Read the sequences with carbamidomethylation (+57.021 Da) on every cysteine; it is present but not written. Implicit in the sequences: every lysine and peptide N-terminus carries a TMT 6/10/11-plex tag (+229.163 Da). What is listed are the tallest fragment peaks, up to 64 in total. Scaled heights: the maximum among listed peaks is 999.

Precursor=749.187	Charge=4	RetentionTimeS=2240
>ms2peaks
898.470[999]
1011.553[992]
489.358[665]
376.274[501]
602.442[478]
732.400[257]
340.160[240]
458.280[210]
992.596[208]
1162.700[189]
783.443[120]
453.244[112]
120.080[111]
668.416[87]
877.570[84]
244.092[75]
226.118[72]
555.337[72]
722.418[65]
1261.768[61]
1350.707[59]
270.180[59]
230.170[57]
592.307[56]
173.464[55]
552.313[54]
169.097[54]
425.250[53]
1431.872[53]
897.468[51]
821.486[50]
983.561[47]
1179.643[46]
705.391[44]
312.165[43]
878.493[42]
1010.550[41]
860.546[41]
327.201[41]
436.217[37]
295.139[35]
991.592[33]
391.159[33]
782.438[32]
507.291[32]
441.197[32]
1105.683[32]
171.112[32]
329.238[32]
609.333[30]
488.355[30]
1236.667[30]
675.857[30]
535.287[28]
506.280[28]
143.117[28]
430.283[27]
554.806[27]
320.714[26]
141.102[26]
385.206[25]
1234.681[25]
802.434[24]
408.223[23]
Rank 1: VEPIDDLPAGNIVGLVGIDQFLLK
Conf.: 99%
PTMs: only the fixed ones
Formula: C133[13C]8H231N29[15N]2O39
Calculated monoisotopic mass: 2992.7255 Da
Matched intensity: 84%
Protein match: Elongation factor 2 (CTHT_0033570, G0S5T7)
Protein positions: 444-467
Taxon: Chaetomium thermophilum
Residues whose order the peaks leave open: P8-A9, I12-V13, G14-L15, Q20-F21
Peak assignments:
120.08  immonium F
141.10  int PA-CO
143.12  int GL-CO
169.10  int PA
171.11  int GL
226.12  int PAG
230.17  cleaved tag
244.09  int DQ
270.18  int IVG
327.20  int NIV
329.24  b1
340.16  int PAGN
376.27  y1
385.21  int VGID
391.16  int DQF
430.28  a2
441.20  int PIDD
453.24  int PAGNI
458.28  b2
489.36  y2
552.31  int PAGNIV
555.34  b3
602.44  y3
668.42  b4
783.44  b5
860.55  y5-NH3
877.57  y5
898.47  b6
983.56  a7
992.60  y6
1011.55  b7
1105.68  y7
1162.70  y8
1179.64  b9
1236.67  b10
1261.77  y9
1350.71  b11
1431.87  y11

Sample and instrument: Origin (species): Thermochaetoides thermophila. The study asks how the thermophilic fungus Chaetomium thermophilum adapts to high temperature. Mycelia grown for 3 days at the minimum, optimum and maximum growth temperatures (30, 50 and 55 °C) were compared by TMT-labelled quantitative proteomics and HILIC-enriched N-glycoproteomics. Sample conditions: strain: CGMCC 3.17990; material: mycelium; medium: CCM medium; time: 3 days growth; temperature: 30, 50 and 55 °C mixed in one TMT set; fraction: 10. The proteins underwent trypsin digestion. Fragmentation: HCD; instrument: Q Exactive Plus.